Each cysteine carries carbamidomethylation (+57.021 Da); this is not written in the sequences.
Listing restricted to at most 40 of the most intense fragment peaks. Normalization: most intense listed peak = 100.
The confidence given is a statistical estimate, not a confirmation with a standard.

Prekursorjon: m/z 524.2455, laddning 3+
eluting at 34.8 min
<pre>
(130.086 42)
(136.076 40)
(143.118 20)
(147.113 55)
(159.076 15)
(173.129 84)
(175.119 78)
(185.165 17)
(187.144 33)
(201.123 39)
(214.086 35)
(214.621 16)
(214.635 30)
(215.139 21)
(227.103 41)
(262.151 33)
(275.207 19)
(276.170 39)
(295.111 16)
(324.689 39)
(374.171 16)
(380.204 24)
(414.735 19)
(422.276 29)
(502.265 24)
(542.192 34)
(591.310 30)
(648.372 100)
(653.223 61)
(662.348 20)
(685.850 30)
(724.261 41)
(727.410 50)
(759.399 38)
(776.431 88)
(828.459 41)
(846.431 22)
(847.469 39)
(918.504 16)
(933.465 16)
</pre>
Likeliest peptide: FM(+15.99)DDQAAGAPEFKK
Assignment confidence: 99%
Runners-up: none in contention
PTMs: oxidation on M2 | Elemental formula: C69H103N17O23S | Matched intensity: 50% | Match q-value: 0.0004 | Measured neutral mass: 1569.715 Da | Residues the ladder does not order: F1-M2, D3-Q5, G8-A9, P10-E11
Peak labels: 130.086 (y_1-NH3) | 147.113 (y_1) | 227.103 (internal PE) | 275.207 (y_2) | 276.170 (internal FK) | 295.111 (b_2) | 324.689 (y_5^2) | 374.171 (internal PEF) | 380.204 (y_7-NH3^2) | 422.276 (y_3) | 502.265 (internal PEFK) | 648.372 (y_5) | 653.223 (b_5) | 724.261 (b_6) | 759.399 (y_7-NH3) | 776.431 (y_7) | 847.469 (y_8) | 918.504 (y_9)

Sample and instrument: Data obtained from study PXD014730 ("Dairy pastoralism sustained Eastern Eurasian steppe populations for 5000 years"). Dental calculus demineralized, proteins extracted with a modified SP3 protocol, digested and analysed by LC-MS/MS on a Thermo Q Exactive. Conditions of this sample: organism: Homo sapiens (ancient); material: dental calculus; extract: demineralized, SP3 protein extraction. Peptides were generated by digestion with trypsin. Instrument for these spectra: Q Exactive.